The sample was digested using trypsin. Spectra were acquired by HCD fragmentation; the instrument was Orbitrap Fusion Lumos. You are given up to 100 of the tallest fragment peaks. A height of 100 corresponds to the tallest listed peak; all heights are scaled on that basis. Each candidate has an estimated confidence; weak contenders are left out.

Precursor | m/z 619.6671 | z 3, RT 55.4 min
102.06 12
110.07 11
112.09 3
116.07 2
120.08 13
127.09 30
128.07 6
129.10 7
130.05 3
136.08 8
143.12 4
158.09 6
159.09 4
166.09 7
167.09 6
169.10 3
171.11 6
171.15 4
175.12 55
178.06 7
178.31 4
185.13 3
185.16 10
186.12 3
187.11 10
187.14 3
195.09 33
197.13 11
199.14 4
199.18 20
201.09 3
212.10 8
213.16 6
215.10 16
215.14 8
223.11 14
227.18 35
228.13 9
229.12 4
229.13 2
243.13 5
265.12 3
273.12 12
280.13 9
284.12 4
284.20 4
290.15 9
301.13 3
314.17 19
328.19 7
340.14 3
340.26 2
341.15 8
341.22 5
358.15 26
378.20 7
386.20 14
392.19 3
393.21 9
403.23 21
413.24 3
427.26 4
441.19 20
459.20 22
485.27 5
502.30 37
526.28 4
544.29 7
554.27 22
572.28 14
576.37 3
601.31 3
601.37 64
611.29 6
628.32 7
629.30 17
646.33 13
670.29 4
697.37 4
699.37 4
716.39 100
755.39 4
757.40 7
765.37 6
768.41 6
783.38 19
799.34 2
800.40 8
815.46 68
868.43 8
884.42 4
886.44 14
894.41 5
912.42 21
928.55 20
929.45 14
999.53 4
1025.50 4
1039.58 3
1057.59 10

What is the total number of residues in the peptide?
It contains 16 residues.

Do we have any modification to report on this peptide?
Yes, list carbamylation on K7.

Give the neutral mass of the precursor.
1855.979 Da, where the mass equals 3 times (m/z − 1.00728).

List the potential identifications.
1. GHYTIGK(+43.01)EIVDVVLDR [90%]

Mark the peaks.
y1 = 175.12; y2 = 290.15; y3 = 403.23; y4 = 502.30; y5 = 601.37; y6 = 716.39; y7 = 815.46; y8 = 928.55; y9 = 1057.59; b2 = 195.09; b3 = 358.15; b4 = 459.20; b5 = 572.28; b6 = 629.30; b7 = 800.40; b8 = 929.45; y1-NH3 = 158.09; y2-NH3 = 273.12; y3-NH3 = 386.20; y4-NH3 = 485.27; y6-NH3 = 699.37; y9-H2O = 1039.58; b3-H2O = 340.14; b4-H2O = 441.19; b5-H2O = 554.27; b6-H2O = 611.29; b7-NH3 = 783.38; b7-NH3²⁺ = 392.19; b8-NH3 = 912.42; b9-NH3 = 1025.50; a2 = 167.09; a5 = 544.29; a6 = 601.31; internal-IG-CO = 143.12; internal-IG = 171.11; internal-VV-CO = 171.15; internal-IV-CO = 185.16; internal-VD-CO = 187.11; internal-TI-CO = 187.14; internal-TI-H2O = 197.13; internal-VV = 199.14; internal-IV = 213.16; internal-VD = 215.10; internal-TI = 215.14; internal-LD = 229.12; internal-GK(+43.01) = 229.13; internal-EI = 243.13; internal-YT = 265.12; internal-HY = 301.13; internal-VDV = 314.17; internal-IVD = 328.19; internal-VDVV = 413.24; internal-IVDV = 427.26; imm(E) = 102.06; imm(H) = 110.07; imm(R-NH3) = 112.09; imm(Y) = 136.08

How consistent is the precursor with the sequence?
Calculation gives m/z 619.6670, hence an error of +0.1 ppm.

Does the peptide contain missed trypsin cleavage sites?
No site was missed.

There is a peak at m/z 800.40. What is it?
m/z 800.40 is identified as b7, representing the first 7 residues (GHYTIGK), charge 1+.